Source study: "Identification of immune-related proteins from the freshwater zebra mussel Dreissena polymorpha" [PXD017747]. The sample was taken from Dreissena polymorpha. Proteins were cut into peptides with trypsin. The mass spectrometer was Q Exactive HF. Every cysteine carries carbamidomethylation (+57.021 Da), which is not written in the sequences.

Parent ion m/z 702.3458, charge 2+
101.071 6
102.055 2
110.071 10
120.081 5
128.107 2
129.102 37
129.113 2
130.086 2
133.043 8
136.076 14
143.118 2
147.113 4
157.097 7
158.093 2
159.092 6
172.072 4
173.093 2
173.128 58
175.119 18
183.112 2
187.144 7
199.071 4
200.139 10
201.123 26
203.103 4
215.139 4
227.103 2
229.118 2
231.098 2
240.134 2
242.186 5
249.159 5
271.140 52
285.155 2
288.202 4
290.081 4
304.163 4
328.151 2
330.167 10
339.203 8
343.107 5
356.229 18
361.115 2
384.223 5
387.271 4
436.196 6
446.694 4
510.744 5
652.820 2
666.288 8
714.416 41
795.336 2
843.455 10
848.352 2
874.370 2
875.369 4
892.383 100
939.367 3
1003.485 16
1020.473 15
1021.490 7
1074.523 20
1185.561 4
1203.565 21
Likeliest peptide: TVEACEPTEVLR
Estimated confidence: 99%
Modifications: only the fixed ones
Theoretical neutral mass: 1402.6762 Da
Precursor error: +0.6 ppm
Intensity explained: 39%
Bonds covered: 8 of 11
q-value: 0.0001
From protein: 3'(2'),5'-bisphosphate nucleotidase 1 (DPMN_095402, A0A9D4L9D6)
Protein positions: 208-219
Taxon: Dreissena polymorpha
Measured neutral mass: 1402.677 Da
Order taken from the database: T1-V2, P7-E9
Ions assigned: immonium E = 102.055; immonium R = 129.113; immonium C(cam) = 133.043; y1-NH3 = 158.093; a2 = 173.128; y1 = 175.119; b2-H2O = 183.112; b2 = 201.123; y2 = 288.202; int(EPT) = 328.151; b3 = 330.167; int(EAC-H2O) = 343.107; int(EAC) = 361.115; y3 = 387.271; y6 = 714.416; y7 = 843.455; y8 = 1003.485; y9 = 1074.523; y10-H2O = 1185.561; y10 = 1203.565